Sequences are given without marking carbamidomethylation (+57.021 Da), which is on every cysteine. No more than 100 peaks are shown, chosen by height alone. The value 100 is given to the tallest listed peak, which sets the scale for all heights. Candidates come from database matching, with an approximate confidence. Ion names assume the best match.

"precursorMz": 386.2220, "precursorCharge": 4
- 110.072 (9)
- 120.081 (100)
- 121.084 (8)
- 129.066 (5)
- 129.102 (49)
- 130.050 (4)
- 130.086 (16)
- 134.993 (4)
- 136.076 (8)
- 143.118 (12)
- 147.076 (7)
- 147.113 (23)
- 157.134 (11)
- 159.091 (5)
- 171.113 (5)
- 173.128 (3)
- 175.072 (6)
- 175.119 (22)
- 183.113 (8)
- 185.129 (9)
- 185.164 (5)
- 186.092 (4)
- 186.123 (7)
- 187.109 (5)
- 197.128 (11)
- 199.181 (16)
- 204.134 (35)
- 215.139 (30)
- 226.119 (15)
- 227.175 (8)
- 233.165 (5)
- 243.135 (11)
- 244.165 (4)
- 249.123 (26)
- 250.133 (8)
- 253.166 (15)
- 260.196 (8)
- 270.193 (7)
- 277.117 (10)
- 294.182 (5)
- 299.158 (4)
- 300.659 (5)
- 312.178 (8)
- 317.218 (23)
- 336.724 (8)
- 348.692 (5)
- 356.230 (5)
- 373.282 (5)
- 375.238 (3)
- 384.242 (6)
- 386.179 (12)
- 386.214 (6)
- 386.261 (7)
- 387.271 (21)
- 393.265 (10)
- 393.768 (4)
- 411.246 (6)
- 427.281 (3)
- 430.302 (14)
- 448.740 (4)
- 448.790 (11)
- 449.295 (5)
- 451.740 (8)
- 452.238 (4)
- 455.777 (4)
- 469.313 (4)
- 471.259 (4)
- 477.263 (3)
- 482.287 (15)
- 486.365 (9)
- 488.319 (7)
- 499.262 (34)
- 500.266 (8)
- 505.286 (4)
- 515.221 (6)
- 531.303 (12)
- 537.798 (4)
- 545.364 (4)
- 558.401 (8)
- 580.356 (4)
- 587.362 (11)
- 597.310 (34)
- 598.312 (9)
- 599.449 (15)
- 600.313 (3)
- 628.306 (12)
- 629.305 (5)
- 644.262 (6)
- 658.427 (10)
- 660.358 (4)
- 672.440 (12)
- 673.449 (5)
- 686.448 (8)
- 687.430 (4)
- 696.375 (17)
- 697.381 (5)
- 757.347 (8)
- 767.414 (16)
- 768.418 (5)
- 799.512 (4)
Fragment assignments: y1 at 147.113, y2 at 204.134, y3 at 317.218, y4 at 430.302, y5 at 558.401, y6 at 672.440, y6++ at 336.724, y7++ at 393.265, b2 at 270.193, b4 at 499.262, b4++ at 250.133, b5 at 628.306, b6 at 757.347, y1-H2O at 129.102, y1-NH3 at 130.086, y2-H2O at 186.123, y2-NH3 at 187.109, b2-NH3 at 253.166, a5 at 600.313, LNK internal at 356.230, RND internal at 386.179, LNKL internal at 469.313, RNDE internal at 515.221, y7++ iso1 at 393.768, b4 iso1 at 500.266, b5 iso1 at 629.305, y6 iso1 at 673.449
Plausible peptides:
  IRNDEELNKLLGK - firm, 99%
Modified residues: none
Monoisotopic mass: 1540.8573 Da
Error: +1.0 ppm
Explained intensity: 33%
Backbone bonds with an ion: 10 of 12
Measured neutral mass: 1540.859 Da
Stretches of unproven order: I1-R2, N3-D4

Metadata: The sample is from Homo sapiens. Recorded for this sample: material: lung tissue; clinical group: lung adenocarcinoma tumor; method: nanoLC-MS/MS, Q Exactive Plus, data-dependent, label-free. Fragmentation | HCD.